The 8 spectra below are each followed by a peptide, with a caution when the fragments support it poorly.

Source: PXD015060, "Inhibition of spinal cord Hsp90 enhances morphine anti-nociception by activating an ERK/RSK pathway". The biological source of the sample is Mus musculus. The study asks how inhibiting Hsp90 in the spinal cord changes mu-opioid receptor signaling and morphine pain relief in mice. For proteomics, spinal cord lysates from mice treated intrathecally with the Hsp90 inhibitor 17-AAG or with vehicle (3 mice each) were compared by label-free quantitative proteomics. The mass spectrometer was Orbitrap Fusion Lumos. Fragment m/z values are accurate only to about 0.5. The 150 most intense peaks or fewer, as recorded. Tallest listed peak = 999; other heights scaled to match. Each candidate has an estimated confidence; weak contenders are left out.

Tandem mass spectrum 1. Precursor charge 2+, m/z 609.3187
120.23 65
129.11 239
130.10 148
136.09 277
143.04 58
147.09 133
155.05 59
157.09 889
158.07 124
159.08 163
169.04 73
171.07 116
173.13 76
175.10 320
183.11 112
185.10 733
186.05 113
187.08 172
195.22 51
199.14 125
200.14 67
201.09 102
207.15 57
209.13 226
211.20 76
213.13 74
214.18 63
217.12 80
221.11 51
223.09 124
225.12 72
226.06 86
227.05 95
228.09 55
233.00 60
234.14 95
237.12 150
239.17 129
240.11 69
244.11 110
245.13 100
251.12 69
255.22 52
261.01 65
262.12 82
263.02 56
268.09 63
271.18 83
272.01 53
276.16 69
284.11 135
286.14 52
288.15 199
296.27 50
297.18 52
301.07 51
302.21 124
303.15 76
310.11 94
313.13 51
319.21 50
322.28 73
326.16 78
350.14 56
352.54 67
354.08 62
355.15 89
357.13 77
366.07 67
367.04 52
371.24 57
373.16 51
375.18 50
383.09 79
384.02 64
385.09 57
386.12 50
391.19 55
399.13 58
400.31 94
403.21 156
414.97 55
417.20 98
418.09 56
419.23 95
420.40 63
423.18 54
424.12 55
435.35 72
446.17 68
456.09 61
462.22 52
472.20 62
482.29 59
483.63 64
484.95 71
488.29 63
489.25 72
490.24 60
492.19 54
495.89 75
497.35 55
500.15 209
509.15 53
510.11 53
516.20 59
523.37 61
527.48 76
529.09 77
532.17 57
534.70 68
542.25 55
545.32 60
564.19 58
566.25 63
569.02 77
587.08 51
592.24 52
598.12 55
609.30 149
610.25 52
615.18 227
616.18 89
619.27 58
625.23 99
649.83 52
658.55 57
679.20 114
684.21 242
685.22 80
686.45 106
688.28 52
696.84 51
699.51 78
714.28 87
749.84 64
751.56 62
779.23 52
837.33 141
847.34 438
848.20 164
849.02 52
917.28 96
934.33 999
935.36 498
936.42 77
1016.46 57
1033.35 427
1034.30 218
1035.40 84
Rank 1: SPVPTT(ph)LPGLR
Assignment confidence: good
Competing matches: SPVPT(ph)TLPGLR - speculative
The doubt is over which residue is modified.
Peak labels under the best match: 157.09 is a2; 175.10 is y1; 185.10 is b2; 284.11 is b3; 288.15 is y2; 419.23 is y7^2 or y8-98^2; 482.29 is b5; 837.33 is y7; 934.33 is y8; 935.36 is y8 13C; 1016.46 is y9-17; 1033.35 is y9; 1034.30 is y9 13C

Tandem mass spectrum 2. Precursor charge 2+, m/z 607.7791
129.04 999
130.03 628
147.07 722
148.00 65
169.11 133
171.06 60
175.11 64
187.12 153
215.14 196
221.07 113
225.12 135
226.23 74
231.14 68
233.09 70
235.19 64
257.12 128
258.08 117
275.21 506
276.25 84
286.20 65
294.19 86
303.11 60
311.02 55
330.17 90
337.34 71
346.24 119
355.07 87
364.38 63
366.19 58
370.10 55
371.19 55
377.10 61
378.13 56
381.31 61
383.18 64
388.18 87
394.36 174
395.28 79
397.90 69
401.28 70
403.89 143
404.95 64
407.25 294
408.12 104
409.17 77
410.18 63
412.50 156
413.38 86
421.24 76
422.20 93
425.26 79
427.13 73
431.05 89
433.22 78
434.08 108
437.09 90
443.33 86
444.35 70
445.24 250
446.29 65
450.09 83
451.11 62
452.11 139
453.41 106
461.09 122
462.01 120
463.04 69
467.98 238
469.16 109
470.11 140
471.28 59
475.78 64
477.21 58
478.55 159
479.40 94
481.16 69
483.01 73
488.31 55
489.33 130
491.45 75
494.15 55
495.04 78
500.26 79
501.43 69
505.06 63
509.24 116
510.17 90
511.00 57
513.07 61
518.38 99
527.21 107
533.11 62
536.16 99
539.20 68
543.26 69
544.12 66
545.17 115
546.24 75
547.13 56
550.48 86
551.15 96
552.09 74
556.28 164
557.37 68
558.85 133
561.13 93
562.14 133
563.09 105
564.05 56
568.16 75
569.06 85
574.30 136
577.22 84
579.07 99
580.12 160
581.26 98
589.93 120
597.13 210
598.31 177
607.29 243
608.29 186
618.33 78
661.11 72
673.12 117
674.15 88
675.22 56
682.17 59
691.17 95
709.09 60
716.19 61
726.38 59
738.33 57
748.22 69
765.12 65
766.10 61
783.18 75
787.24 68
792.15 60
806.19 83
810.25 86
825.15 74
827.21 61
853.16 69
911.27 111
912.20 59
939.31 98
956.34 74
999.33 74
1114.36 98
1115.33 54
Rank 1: unidentified

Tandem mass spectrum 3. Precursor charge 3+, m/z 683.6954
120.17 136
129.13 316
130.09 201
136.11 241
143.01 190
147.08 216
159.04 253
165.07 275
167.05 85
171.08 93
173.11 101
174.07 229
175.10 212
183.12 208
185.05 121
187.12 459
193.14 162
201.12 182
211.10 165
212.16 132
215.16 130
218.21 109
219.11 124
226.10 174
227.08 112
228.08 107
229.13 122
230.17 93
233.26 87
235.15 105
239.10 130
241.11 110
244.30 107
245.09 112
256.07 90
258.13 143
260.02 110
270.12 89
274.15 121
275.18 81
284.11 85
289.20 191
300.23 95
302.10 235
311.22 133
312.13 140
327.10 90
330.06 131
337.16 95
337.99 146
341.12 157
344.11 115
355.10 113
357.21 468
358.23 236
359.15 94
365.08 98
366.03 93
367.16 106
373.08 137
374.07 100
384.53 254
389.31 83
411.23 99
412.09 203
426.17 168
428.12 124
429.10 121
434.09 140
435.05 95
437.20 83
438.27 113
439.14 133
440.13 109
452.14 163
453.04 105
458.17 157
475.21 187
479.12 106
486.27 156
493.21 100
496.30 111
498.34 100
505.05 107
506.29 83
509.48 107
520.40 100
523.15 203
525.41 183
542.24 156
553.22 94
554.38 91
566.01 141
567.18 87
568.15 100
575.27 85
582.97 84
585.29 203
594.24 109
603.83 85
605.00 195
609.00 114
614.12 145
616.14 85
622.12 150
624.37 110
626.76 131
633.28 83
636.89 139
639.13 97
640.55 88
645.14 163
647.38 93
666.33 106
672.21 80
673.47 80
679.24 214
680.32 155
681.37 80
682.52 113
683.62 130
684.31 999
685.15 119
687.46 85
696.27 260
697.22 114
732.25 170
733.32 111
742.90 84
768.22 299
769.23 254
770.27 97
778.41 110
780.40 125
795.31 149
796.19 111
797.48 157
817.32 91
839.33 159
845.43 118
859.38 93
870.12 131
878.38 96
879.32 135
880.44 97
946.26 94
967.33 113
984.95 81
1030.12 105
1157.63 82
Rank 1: VSSSPGIKGGAATILKPGNS(ph)K
Assignment confidence: speculative
Competing matches: EY(ph)VLFM(ox)LAATLVTQLLK - speculative; EYVLFM(ox)LAATLVT(ph)QLLK - speculative
Peak labels under the best match: 129.13 is y1-18; 147.08 is y1; 159.04 is a2; 187.12 is b2; 274.15 is b3; 428.12 is y3; 458.17 is b5; 614.12 is b14^2; 647.38 is y13^2; 768.22 is y15^2

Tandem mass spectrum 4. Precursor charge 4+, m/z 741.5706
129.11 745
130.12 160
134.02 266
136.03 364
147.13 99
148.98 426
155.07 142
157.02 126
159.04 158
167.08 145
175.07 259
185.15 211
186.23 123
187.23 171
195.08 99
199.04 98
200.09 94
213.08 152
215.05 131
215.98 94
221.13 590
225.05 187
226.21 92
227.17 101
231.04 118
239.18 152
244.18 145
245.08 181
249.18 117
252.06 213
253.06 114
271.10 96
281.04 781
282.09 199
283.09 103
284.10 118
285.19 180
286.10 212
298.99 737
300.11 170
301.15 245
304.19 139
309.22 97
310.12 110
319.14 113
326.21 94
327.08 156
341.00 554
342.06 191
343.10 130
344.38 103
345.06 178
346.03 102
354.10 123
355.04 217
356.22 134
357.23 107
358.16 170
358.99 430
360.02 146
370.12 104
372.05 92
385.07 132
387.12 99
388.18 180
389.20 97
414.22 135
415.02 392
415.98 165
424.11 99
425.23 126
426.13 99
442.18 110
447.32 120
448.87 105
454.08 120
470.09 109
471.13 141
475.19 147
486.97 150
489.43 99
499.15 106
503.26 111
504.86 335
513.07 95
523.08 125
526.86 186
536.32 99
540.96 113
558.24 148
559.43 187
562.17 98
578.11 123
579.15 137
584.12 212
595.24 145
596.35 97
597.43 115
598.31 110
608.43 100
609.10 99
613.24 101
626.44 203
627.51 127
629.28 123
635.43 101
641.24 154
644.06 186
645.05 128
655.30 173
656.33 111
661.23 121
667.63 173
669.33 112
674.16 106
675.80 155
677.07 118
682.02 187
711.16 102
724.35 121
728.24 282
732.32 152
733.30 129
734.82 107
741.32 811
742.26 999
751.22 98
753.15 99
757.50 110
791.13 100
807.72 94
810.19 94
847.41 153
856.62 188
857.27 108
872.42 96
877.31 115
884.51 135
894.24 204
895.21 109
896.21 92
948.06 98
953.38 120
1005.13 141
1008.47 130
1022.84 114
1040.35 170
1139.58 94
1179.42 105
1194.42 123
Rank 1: not identified

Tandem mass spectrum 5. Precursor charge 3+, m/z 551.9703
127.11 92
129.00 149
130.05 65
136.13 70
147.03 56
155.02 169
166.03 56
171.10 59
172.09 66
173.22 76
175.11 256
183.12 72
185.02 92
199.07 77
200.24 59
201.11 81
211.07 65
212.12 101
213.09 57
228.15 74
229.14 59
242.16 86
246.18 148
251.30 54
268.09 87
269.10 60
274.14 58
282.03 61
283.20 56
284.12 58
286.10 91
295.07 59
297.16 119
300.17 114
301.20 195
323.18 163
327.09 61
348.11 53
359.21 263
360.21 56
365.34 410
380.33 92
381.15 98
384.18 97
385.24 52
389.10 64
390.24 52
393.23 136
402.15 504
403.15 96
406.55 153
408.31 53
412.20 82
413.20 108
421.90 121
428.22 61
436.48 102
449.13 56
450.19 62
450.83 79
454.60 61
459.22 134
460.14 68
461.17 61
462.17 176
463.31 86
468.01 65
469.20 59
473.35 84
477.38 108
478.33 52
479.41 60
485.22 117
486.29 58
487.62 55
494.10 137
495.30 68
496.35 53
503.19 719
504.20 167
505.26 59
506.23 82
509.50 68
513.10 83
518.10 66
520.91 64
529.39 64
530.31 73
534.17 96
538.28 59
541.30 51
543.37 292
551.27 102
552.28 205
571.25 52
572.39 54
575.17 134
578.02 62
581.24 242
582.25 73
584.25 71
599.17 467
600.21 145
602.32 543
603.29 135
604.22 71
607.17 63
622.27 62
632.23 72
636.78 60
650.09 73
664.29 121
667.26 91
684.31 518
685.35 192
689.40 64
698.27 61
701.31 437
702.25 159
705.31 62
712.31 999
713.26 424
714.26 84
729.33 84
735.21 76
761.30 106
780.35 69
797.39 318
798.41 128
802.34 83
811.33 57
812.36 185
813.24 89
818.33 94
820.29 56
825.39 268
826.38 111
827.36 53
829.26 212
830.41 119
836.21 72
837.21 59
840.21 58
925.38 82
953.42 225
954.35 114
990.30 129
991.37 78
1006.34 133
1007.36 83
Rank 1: unknown

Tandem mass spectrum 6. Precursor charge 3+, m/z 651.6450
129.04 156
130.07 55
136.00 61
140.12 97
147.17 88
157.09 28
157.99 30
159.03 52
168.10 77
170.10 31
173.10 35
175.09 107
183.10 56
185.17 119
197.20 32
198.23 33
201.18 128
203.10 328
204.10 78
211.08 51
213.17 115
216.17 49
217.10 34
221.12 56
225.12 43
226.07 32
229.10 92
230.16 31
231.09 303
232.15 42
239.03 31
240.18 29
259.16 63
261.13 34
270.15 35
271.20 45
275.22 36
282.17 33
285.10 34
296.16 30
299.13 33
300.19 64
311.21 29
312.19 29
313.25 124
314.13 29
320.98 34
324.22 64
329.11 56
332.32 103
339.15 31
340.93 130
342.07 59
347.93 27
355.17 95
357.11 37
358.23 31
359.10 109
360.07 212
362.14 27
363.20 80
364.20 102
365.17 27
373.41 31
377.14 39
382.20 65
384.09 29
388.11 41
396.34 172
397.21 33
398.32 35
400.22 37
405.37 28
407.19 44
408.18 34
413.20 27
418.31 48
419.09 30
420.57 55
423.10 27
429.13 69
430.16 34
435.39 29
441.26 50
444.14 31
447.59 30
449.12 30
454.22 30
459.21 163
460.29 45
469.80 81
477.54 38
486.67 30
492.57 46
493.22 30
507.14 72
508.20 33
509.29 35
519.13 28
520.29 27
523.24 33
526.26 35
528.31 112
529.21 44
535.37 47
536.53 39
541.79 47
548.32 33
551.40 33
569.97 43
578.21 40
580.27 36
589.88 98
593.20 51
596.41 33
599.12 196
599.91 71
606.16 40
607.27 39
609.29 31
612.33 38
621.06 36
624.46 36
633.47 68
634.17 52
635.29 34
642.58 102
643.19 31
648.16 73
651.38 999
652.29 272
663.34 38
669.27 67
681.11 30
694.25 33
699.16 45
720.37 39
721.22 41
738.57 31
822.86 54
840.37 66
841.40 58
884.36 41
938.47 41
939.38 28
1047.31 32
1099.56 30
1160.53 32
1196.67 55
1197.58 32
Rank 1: TEEVLSPDGSPSKS(ph)PSKK
Assignment confidence: tentative
Competing matches: TEEVLSPDGSPSKSPS(ph)KK - tentative
The doubt is over which residue is modified.
Peak labels under the best match: 129.04 is y1-18; 147.17 is y1; 203.10 is a2; 213.17 is b2-18; 231.09 is b2; 275.22 is y2; 332.32 is a3; 360.07 is b3; 362.14 is y3; 459.21 is y4 or b4; 528.31 is y5-98; 529.21 is y5-98 13C; 541.79 is y10^2; 599.12 is y11^2 or y12-98^2; 642.58 is y13-98^2; 938.47 is y8; 939.38 is y8 13C

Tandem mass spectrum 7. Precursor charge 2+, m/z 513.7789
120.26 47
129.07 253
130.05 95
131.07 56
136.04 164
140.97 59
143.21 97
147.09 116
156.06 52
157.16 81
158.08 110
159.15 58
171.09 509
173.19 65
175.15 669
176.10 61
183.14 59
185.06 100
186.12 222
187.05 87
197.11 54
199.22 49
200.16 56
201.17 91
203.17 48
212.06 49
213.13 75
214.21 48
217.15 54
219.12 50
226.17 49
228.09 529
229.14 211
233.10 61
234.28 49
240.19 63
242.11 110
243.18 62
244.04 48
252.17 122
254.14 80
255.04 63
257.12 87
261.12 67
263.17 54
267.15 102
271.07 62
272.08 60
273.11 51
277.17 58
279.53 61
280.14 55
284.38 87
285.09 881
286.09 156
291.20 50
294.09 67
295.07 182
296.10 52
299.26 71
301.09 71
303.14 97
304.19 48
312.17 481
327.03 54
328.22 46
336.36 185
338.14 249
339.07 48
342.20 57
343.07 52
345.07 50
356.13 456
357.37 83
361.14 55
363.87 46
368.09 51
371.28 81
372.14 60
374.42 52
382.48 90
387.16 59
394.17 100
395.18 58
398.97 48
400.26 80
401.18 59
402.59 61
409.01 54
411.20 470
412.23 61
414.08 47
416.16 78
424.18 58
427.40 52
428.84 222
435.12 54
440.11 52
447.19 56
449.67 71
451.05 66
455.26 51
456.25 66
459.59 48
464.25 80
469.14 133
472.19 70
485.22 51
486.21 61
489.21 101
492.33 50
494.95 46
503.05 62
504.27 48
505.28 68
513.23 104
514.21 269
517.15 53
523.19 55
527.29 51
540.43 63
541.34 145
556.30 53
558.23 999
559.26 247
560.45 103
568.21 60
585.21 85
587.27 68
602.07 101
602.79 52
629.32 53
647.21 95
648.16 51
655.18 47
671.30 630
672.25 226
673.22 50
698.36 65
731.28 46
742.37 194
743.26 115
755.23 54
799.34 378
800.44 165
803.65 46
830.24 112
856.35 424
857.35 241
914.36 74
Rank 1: RKAITT(ph)TR
Assignment confidence: fair
Competing matches: RKAIT(ph)TTR - speculative; RKAITTT(ph)R - speculative
The doubt is over which residue is modified.
Peak labels under the best match: 129.07 is a1; 157.16 is y1-18; 158.08 is y1-17; 175.15 is y1; 257.12 is a2; 267.15 is b2-18; 285.09 is b2; 336.36 is y5^2; 338.14 is b3-18; 356.13 is b3; 440.11 is y3-17; 558.23 is y4; 559.26 is y4 13C; 671.30 is y5; 672.25 is y5 13C; 742.37 is y6; 743.26 is y6 13C

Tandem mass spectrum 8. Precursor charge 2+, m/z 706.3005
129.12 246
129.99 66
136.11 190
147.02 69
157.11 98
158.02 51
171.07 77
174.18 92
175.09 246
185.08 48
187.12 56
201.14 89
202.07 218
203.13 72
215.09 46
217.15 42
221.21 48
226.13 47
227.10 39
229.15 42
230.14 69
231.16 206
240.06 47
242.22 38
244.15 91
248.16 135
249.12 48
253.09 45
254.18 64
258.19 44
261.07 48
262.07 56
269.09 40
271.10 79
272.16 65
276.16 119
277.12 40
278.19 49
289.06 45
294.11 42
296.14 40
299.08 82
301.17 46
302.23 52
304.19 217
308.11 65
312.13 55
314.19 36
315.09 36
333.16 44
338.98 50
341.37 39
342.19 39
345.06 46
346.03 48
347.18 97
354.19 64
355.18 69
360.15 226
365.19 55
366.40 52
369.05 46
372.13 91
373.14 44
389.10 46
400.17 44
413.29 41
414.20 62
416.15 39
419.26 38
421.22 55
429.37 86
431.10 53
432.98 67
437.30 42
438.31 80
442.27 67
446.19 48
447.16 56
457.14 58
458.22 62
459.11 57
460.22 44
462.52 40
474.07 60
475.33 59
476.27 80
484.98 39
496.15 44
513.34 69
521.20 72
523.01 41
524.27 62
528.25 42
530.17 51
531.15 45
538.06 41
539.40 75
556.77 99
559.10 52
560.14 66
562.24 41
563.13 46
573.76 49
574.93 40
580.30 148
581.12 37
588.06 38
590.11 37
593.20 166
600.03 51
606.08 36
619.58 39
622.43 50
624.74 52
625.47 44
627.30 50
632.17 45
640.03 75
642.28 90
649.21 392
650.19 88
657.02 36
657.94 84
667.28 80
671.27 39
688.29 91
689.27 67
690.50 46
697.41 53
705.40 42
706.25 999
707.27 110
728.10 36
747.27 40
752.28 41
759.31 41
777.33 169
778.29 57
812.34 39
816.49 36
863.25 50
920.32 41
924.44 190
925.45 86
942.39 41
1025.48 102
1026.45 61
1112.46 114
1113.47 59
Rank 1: NSSTFKS(ph)FEER
Assignment confidence: good
Competing matches: nothing close
Peak labels: 174.18 is a2; 175.09 is y1; 185.08 is b2-17; 202.07 is b2; 261.07 is a3; 271.10 is b3-18; 289.06 is b3; 304.19 is y2; 372.13 is b4-18; 580.30 is y4; 581.12 is y4 13C; 649.21 is y5-98 or y10^2; 697.41 is prec-18^2; 747.27 is y5; 777.33 is y6-98; 778.29 is y6-98 13C; 924.44 is y7-98; 925.45 is y7-98 13C; 1025.48 is y8-98; 1026.45 is y8-98 13C; 1112.46 is y9-98; 1113.47 is y9-98 13C